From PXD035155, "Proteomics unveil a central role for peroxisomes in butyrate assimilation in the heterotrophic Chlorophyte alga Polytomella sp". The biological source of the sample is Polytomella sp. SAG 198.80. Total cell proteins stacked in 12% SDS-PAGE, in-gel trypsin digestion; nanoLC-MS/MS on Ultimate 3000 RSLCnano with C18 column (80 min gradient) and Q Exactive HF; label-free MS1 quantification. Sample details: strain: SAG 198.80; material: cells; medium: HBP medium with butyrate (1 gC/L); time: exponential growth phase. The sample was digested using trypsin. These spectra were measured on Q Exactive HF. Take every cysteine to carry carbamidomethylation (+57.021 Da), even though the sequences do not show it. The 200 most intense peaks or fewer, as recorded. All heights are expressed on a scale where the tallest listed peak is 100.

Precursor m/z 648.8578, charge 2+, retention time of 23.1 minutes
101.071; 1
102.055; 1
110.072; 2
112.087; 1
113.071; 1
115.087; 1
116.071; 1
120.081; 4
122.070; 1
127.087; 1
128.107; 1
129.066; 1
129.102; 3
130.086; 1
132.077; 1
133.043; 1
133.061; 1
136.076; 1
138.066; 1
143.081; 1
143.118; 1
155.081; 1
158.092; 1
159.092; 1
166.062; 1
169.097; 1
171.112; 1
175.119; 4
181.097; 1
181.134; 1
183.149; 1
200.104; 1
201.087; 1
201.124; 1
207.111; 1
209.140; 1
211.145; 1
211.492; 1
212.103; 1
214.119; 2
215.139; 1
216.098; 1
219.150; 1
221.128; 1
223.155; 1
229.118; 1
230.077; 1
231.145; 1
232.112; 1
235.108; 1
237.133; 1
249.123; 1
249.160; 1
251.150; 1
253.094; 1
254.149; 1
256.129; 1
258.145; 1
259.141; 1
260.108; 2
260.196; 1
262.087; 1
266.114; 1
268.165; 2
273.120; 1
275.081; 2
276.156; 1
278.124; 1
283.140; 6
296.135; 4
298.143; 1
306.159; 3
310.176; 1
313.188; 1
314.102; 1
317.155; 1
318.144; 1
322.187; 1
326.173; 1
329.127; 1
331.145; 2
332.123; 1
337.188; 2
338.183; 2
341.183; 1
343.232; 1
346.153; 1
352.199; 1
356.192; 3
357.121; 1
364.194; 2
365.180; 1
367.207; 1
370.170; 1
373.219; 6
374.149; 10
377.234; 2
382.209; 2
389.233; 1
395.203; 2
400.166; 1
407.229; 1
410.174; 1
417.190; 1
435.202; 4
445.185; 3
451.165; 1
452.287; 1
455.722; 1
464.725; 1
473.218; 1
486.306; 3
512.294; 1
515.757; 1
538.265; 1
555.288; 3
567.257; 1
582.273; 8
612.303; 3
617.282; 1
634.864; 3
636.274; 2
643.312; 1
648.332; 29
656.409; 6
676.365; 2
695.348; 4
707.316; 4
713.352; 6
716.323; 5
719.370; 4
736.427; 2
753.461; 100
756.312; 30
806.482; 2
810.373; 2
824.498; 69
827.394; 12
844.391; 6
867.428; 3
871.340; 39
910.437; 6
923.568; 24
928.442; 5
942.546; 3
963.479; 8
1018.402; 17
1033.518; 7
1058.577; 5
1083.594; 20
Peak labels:
112.087,R-NH3 immonium
127.087,PG-CO internal
133.043,C(cam) immonium
143.118,VA-CO internal
155.081,PG internal
158.092,y1-NH3
169.097,AP internal
171.112,VA internal
175.119,y1
183.149,IP-CO internal
211.145,IP internal
214.119,b2
232.112,CV-CO internal
259.141,y2-NH3
260.108,CV internal
268.165,VAP internal
275.081,NC internal
331.145,CVA internal
346.153,a3
356.192,y3-NH3
357.121,b3-NH3
373.219,y3
374.149,b3
377.234,y7++
445.185,NCVA internal
473.218,b4
486.306,y4
656.409,y6
753.461,y7
806.482,y8-H2O
824.498,y8
923.568,y9
1083.594,y10
Assignment: VNCVAPGIIPTR (near certain)
Formula: C56H97N17O16S; Share of listed intensity explained: 48%; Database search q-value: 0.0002; Neutral mass: 1295.701 Da; Order not fixed by the main ion series: V1-N2, G7-I8, P10-T11